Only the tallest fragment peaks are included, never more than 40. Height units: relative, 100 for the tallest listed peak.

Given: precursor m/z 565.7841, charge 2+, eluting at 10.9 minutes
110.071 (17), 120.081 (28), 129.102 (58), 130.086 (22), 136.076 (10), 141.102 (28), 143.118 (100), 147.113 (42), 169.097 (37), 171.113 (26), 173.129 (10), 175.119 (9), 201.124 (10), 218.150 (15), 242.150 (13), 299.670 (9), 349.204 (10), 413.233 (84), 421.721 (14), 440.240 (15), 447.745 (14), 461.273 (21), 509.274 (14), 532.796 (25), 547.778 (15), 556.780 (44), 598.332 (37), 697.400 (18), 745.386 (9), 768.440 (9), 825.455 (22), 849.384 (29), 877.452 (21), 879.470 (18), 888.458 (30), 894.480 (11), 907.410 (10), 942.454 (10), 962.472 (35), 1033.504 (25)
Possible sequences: {"PALSEEEVEK": "85%"}
PTMs: none | Formula: C48H79N11O20 | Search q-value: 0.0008 | Order not shown by the fragments: S4-E9
Fragment assignments: 147.113 [y1 +K]; 849.384 [y7]; 962.472 [y8 +L]; 1033.504 [y9 +A]; 169.097 [b2 +PA]; 129.102 [y1-H2O]; 130.086 [y1-NH3]; 141.102 [a2]; 556.780 [parent-H2O++]

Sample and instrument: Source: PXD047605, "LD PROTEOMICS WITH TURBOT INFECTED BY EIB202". The sample analysed here came from Scophthalmus maximus. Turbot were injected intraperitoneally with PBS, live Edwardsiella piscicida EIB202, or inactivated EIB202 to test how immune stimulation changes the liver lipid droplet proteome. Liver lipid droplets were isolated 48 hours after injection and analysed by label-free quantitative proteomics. Recorded for this sample: material: liver lipid droplets; time: 48 hours post-injection; treatment: PBS injection (control). The protein sample was treated with trypsin for digestion. How were the spectra acquired? On Q Exactive HF, using HCD.